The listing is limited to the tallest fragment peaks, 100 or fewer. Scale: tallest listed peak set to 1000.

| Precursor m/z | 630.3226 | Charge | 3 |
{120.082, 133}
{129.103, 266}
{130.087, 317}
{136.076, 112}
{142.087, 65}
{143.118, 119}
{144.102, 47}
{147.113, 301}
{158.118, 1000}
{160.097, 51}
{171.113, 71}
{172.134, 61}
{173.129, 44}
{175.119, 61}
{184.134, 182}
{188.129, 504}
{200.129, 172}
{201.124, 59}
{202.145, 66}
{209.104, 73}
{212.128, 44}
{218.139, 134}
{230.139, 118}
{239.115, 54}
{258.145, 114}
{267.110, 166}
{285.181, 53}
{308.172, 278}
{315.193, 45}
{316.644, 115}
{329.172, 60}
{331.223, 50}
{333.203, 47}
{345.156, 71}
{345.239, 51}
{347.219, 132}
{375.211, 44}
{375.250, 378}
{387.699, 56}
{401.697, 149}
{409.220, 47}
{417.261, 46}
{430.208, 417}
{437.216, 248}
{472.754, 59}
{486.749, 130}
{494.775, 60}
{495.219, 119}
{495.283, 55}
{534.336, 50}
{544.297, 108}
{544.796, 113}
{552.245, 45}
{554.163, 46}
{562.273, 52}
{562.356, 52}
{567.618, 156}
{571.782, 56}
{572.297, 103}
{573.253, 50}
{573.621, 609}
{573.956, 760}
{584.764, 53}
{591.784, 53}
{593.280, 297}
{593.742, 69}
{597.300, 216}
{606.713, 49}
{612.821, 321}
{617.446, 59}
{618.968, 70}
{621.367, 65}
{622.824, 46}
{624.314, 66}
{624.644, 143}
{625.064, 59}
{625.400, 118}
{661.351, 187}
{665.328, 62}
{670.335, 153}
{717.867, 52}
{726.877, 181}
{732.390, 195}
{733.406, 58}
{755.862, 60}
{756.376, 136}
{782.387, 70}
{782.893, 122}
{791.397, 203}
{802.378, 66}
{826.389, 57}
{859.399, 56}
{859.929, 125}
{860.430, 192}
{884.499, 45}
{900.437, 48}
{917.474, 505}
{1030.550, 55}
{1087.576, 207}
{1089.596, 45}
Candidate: VAHEIN[Deamidated]HGIGQAGKEAEK
Confidence in the match: 99%
Mods: deamidation on N6
Mass error: +1.1 ppm
Intensity explained: 54%
Backbone bonds with an ion: 12 of 17
From protein: Suprabasin (SBSN, Q6UWP8)
Location: 97-114
Protein's organism: Homo sapiens
Peak labels: 129.103 y1-H2O+; 130.087 y1-NH3+; 143.118 a2+; 147.113 y1+; 171.113 b2+; 258.145 y2-H2O+; 308.172 b3+; 401.697 b7++; 409.220 a4+; 430.208 b8++; 437.216 b4+; 486.749 b9++; 495.219 HEIN[Deamidated] internal; 544.297 y11++; 544.796 y11++ isotope; 573.621 y16+++; 573.956 y16+++ isotope; 597.300 y17+++; 612.821 y12++; 624.314 precursor-H2O+++; 624.644 precursor-NH3+++; 661.351 y6+; 665.328 b6+; 670.335 y13++; 717.867 y14-H2O++; 726.877 y14++; 732.390 y7+; 782.387 y15-H2O++; 782.893 y15-NH3++; 791.397 y15++; 802.378 b7+; 859.399 b8+; 859.929 y16++; 860.430 y16++ isotope; 900.437 y9-NH3+; 917.474 y9+; 1030.550 y10+; 1087.576 y11+

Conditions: Sample organism: Homo sapiens. Recorded for this sample: run type: fraction series; strain: HEK293; material: cells; dose: 250 µg peptide; fraction: 04. Proteins were cut into peptides with trypsin. The fragmentation method was HCD.